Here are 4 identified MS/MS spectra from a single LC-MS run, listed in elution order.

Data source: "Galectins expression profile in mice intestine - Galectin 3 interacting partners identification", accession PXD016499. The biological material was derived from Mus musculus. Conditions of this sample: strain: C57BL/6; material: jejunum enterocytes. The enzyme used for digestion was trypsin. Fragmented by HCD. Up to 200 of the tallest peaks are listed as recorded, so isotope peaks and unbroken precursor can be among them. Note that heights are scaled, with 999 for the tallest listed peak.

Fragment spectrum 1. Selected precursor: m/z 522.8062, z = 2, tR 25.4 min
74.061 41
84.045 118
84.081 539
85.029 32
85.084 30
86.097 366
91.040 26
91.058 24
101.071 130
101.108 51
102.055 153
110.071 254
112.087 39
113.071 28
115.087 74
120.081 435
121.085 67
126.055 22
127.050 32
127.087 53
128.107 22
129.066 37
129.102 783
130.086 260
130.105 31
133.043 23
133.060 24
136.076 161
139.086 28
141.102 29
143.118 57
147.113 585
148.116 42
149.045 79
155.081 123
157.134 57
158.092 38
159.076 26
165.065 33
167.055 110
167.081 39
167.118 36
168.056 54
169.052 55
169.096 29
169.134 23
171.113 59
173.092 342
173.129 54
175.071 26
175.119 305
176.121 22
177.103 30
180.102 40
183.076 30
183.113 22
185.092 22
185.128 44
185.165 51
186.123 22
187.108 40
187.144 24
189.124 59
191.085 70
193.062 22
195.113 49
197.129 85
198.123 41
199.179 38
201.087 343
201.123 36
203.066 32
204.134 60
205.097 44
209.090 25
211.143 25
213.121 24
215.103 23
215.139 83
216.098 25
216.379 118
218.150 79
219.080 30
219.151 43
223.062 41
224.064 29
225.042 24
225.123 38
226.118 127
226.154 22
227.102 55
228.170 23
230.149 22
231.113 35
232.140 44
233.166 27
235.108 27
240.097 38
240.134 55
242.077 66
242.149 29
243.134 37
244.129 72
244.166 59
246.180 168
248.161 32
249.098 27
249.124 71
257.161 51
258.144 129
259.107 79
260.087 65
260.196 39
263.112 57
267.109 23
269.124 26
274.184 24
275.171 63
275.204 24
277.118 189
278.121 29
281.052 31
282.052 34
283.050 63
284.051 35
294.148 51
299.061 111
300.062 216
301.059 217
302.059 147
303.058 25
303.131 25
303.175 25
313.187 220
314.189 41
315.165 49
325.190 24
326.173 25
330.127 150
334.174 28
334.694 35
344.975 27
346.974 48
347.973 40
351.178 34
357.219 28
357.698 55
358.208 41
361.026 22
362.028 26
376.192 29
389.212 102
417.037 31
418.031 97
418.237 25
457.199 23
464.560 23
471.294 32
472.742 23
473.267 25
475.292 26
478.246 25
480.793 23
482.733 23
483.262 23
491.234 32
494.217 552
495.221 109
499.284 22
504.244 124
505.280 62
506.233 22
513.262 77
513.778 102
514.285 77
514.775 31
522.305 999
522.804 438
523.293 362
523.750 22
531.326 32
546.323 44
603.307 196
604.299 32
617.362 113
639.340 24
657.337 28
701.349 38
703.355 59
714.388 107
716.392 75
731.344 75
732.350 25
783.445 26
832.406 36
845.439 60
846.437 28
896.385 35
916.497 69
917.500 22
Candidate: KDAIAASIQK
How sure: 99%
Calculated mass: 1043.5975 Da
Precursor mass error: +0.3 ppm
Protein's organism: Mus musculus
Order not fixed by the main ion series: K1-D2, A6-I8
Ions assigned: {"84.045": "Imm-Q-NH3", "84.081": "Imm-K-NH3", "85.084": "Imm-K-NH3 isotope", "86.097": "Imm-L/I", "101.071": "Imm-Q", "101.108": "a1", "129.102": "y1-H2O", "130.086": "y1-NH3", "130.105": "y1-H2O isotope", "147.113": "y1", "148.116": "y1 isotope", "226.118": "b2-H2O", "227.102": "b2-NH3", "244.129": "b2", "257.161": "y2-H2O", "258.144": "y2-NH3", "275.171": "y2", "315.165": "b3", "471.294": "a5", "499.284": "b5", "522.804": "precursor^2", "546.323": "y5", "617.362": "y6", "639.340": "b7-H2O"}

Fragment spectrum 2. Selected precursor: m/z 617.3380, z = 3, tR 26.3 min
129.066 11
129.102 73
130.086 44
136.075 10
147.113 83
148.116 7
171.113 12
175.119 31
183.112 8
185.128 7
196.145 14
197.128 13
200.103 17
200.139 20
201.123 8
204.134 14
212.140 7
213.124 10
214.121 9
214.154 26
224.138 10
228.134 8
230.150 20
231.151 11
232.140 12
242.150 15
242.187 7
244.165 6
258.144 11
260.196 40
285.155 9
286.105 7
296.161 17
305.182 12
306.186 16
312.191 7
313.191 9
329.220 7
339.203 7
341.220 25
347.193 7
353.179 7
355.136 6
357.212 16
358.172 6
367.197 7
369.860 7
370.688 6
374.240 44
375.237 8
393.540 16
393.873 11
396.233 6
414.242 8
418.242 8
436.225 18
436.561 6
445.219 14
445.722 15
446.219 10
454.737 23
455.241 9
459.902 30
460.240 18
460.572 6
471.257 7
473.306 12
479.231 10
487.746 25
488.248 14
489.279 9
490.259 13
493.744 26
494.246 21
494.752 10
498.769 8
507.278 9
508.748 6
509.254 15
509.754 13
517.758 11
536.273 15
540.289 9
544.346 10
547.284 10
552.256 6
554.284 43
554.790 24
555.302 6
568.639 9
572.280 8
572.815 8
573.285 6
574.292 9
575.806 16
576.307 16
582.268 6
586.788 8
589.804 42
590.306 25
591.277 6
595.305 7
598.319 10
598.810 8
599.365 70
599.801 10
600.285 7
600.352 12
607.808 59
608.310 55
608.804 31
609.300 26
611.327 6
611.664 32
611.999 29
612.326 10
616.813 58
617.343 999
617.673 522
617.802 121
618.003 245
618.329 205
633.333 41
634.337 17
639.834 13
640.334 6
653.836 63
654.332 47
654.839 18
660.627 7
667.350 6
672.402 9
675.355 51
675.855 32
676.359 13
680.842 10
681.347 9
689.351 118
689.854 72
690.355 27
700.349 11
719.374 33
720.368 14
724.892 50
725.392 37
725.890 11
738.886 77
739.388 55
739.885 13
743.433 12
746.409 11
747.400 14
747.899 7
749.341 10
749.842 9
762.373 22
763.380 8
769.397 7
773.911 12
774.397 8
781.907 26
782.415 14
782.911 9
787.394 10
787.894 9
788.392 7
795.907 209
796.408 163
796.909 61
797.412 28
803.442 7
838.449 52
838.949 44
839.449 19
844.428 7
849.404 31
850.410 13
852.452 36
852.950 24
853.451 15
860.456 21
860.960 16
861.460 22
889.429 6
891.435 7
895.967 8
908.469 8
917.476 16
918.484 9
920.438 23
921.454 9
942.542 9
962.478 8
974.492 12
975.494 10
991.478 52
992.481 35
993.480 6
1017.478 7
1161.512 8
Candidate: RRPGGPTGEAQAQAVNIK
How sure: 99%
Calculated mass: 1848.9918 Da
Precursor mass error: +0.2 ppm
Protein's organism: Mus musculus
Order not fixed by the main ion series: P3-E9
Ions assigned: {"129.102": "y1-H2O", "130.086": "y1-NH3", "147.113": "y1", "148.116": "y1 isotope", "171.113": "int AV", "200.103": "int AQ", "200.139": "int NI-CO", "214.121": "int VN", "228.134": "int NI", "242.187": "y2-H2O", "260.196": "y2", "285.155": "int AVN", "357.212": "y3-NH3", "374.240": "y3", "454.737": "b9^2", "455.241": "b9^2 isotope", "473.306": "y4", "490.259": "b10^2", "507.278": "b5-NH3", "544.346": "y5", "554.284": "b11^2", "554.790": "b11^2 isotope", "589.804": "b12^2", "590.306": "b12^2 isotope", "611.327": "precursor-H2O^3", "611.664": "precursor-NH3^3", "611.999": "precursor-NH3^3 isotope", "653.836": "b13^2", "654.332": "b13^2 isotope", "654.839": "b13^2 2nd isotope", "672.402": "y6", "680.842": "b14-NH3^2", "681.347": "b14-NH3^2 isotope", "689.351": "b14^2", "689.854": "b14^2 isotope", "690.355": "b14^2 2nd isotope", "738.886": "b15^2", "739.388": "b15^2 isotope", "739.885": "b15^2 2nd isotope", "743.433": "y7", "769.397": "y16^2", "787.394": "b16-NH3^2", "787.894": "b16-NH3^2 isotope", "788.392": "b16-NH3^2 2nd isotope", "795.907": "b16^2", "796.408": "b16^2 isotope", "796.909": "b16^2 2nd isotope", "797.412": "b16^2 3rd isotope", "838.449": "y17-H2O^2", "838.949": "y17-H2O^2 isotope", "839.449": "y17-H2O^2 2nd isotope", "852.452": "b17^2", "852.950": "b17^2 isotope", "853.451": "b17^2 2nd isotope", "891.435": "b9-NH3", "908.469": "b9", "942.542": "y9", "962.478": "b10-NH3"}

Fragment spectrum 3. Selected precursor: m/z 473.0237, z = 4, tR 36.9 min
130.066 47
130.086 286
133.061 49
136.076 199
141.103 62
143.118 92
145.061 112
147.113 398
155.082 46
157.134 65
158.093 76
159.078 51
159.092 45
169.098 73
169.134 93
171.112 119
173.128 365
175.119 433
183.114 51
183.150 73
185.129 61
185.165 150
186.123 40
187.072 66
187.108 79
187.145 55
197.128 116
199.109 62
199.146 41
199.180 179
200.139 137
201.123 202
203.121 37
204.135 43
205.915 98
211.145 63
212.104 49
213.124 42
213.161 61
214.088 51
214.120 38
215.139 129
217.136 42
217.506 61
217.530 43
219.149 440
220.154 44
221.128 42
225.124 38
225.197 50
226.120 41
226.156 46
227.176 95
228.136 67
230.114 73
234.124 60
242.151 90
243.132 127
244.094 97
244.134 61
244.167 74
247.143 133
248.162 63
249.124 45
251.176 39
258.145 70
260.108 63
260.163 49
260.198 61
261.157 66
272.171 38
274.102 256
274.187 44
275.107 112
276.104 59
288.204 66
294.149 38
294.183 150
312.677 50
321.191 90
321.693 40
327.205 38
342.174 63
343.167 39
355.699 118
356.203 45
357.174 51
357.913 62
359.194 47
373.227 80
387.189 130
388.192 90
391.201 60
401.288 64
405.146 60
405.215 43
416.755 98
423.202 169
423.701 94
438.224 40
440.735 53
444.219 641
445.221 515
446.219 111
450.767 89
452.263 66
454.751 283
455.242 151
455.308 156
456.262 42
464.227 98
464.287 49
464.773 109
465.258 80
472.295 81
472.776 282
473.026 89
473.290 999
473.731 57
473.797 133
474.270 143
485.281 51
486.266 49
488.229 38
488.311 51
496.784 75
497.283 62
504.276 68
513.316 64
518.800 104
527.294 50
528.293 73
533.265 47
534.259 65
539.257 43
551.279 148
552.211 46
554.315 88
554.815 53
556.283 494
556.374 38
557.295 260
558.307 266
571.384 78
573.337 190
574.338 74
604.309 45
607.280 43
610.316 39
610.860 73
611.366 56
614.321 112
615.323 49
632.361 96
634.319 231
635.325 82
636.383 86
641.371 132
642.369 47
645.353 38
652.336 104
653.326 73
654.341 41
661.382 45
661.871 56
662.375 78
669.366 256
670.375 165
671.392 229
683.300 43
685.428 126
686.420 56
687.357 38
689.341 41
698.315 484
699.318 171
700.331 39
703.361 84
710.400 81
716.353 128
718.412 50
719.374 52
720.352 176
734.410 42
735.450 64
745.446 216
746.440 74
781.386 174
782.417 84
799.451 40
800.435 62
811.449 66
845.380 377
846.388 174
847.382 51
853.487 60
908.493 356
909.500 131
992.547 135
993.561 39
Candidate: LRDNGLLAKPTHGDIIR
How sure: 99%
Calculated mass: 1888.0643 Da
Precursor mass error: +0.7 ppm
Protein's organism: Mus musculus
Order not fixed by the main ion series: L1-G5, G13-D14
Ions assigned: {"158.093": "y1-NH3", "175.119": "y1", "288.204": "y2", "355.699": "y6^2", "356.203": "y6^2 isotope", "401.288": "y3", "454.751": "y8^2", "473.026": "precursor^4", "518.800": "y9^2", "528.293": "a5", "539.257": "b5-NH3", "554.315": "y10^2", "554.815": "y10^2 isotope", "556.283": "b5", "573.337": "y5", "574.338": "y5 isotope", "610.860": "y11^2", "611.366": "y11^2 isotope", "641.371": "a6", "642.369": "a6 isotope", "652.336": "b6-NH3", "669.366": "b6", "670.375": "b6 isotope", "710.400": "y6", "811.449": "y7", "853.487": "b8", "908.493": "y8", "909.500": "y8 isotope"}

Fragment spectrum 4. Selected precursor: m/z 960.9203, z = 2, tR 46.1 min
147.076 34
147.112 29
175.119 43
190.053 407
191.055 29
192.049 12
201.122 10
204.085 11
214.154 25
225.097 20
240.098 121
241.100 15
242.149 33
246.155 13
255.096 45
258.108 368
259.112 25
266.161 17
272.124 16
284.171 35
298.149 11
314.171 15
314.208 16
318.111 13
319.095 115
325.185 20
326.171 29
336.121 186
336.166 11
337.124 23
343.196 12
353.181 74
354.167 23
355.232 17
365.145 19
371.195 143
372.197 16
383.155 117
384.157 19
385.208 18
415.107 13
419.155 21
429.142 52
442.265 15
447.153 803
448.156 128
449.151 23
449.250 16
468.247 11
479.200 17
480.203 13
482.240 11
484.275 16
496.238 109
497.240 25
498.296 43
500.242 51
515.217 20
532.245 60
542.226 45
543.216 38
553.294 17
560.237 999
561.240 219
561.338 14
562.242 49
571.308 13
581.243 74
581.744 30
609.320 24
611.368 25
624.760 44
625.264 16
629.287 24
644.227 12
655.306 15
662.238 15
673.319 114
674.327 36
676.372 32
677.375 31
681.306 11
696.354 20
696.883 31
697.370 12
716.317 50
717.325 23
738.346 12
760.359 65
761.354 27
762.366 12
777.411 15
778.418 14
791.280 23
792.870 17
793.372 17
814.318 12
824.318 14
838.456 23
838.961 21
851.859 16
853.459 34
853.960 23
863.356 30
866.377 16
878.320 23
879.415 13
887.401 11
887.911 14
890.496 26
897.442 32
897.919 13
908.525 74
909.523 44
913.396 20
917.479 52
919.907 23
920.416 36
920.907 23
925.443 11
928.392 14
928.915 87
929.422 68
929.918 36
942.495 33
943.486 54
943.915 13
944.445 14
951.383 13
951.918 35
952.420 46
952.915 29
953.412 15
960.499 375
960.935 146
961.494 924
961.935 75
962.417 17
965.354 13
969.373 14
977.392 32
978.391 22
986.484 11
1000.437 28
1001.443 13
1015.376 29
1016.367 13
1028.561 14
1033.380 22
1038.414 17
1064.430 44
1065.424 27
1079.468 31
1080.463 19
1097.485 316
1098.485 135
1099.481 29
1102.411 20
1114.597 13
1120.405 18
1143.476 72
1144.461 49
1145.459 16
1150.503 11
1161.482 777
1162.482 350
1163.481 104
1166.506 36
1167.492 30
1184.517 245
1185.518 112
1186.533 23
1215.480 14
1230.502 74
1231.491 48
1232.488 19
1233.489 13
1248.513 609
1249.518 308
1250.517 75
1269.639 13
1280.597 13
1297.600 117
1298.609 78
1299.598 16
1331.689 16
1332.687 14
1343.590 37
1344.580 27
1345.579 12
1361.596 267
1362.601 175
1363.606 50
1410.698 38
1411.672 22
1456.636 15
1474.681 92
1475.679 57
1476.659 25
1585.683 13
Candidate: (+42.01)-M(+15.99)EQLLSPSNM(+15.99)SEESHK
How sure: 99%
Calculated mass: 1919.8241 Da
Precursor mass error: +1.0 ppm
Protein's organism: Mus musculus
Order not fixed by the main ion series: E13-S14
Ions assigned: {"147.112": "y1", "190.053": "b1", "191.055": "b1 isotope", "201.122": "int LS", "214.154": "int QL-CO", "225.097": "int SH", "240.098": "int EQ-H2O", "241.100": "int EQ-H2O isotope", "242.149": "int QL", "255.096": "b2-CH4SO", "258.108": "int EQ", "259.112": "int EQ isotope", "266.161": "y2-H2O", "272.124": "int SPS", "284.171": "y2", "314.208": "int LLS", "319.095": "b2", "353.181": "int EQL-H2O", "355.232": "int QLL", "371.195": "int EQL", "372.197": "int EQL isotope", "383.155": "b3-CH4SO", "384.157": "b3-CH4SO isotope", "385.208": "int LSPS", "419.155": "a3", "429.142": "b3-H2O", "442.265": "int QLLS", "447.153": "b3", "448.156": "b3 isotope", "484.275": "int EQLL", "496.238": "b4-CH4SO", "497.240": "b4-CH4SO isotope", "500.242": "y4", "532.245": "a4", "542.226": "b4-H2O", "543.216": "b4-NH3", "560.237": "b4", "561.240": "b4 isotope", "562.242": "b4 2nd isotope", "581.243": "y10^2", "581.744": "y10^2 isotope", "609.320": "b5-CH4SO", "624.760": "y11^2", "625.264": "y11^2 isotope", "629.287": "y5", "655.306": "b5-H2O", "673.319": "b5", "674.327": "b5 isotope", "681.306": "y12^2", "696.354": "b6-CH4SO", "716.317": "y6", "717.325": "y6 isotope", "760.359": "b6", "792.870": "y14-H2O^2", "793.372": "y14-H2O^2 isotope", "863.356": "y7", "913.396": "y8-CH4SO", "928.915": "precursor-CH4SO^2", "929.422": "precursor-CH4SO^2 isotope", "929.918": "precursor-CH4SO^2 2nd isotope", "944.445": "b8", "951.918": "precursor-H2O^2", "952.420": "precursor-H2O^2 isotope", "952.915": "precursor-H2O^2 2nd isotope", "953.412": "precursor-H2O^2 3rd isotope", "977.392": "y8", "978.391": "y8 isotope", "1000.437": "y9-CH4SO", "1001.443": "y9-CH4SO isotope", "1064.430": "y9", "1097.485": "y10-CH4SO", "1098.485": "y10-CH4SO isotope", "1099.481": "y10-CH4SO 2nd isotope", "1143.476": "y10-H2O", "1144.461": "y10-NH3", "1145.459": "y10-NH3 isotope", "1161.482": "y10", "1162.482": "y10 isotope", "1163.481": "y10 2nd isotope", "1184.517": "y11-CH4SO", "1185.518": "y11-CH4SO isotope", "1230.502": "y11-H2O", "1248.513": "y11", "1249.518": "y11 isotope", "1250.517": "y11 2nd isotope", "1297.600": "y12-CH4SO", "1298.609": "y12-CH4SO isotope", "1343.590": "y12-H2O", "1361.596": "y12", "1362.601": "y12 isotope", "1363.606": "y12 2nd isotope", "1474.681": "y13", "1475.679": "y13 isotope"}